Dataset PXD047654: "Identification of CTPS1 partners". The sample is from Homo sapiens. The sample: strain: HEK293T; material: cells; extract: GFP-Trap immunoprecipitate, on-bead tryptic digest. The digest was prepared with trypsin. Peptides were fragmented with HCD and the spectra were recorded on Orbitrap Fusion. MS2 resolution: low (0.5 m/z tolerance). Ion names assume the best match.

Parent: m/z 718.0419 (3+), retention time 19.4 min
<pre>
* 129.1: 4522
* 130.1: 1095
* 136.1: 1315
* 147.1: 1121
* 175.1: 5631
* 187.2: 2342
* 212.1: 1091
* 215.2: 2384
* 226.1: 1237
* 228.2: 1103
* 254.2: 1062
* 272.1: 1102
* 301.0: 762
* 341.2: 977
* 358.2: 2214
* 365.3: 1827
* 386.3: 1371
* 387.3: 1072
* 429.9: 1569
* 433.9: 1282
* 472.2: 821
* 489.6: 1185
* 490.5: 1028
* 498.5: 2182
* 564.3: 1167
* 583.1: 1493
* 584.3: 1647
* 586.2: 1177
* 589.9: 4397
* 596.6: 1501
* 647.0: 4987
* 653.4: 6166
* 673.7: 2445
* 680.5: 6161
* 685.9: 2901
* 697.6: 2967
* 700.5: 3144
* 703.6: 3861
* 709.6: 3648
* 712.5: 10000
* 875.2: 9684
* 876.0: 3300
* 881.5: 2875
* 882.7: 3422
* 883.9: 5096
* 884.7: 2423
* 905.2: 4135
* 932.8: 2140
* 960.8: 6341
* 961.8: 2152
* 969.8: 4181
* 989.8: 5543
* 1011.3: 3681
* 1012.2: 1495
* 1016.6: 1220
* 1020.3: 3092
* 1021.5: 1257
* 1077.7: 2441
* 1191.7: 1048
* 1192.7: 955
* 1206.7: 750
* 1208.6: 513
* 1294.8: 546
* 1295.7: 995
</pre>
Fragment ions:
175.1 → y1
365.3 → y6^2
429.9 → y7^2
685.9 → y11^2
589.9 → y15^3
969.8 → y17^2
647.0 → y17^3
1020.3 → y18^2
680.5 → y18^3
215.2 → b2
386.3 → b4
1294.8 → b12
989.8 → b18^2
254.2 → b3-H2O
564.3 → b6-H2O
187.2 → a2
358.2 → a4
272.1 → b3 or y2-H2O
883.9 → y15^2 or b16^2
First choice: ITGNPVVTNRIEEGERPDR
Confidence: 99%
Mods: none
Mass error: +0.3 ppm
Bond coverage: 7 of 18
Source protein: Helicase MOV-10 (MOV10, Q9HCE1)
Species: Homo sapiens
Neutral mass: 2151.104 Da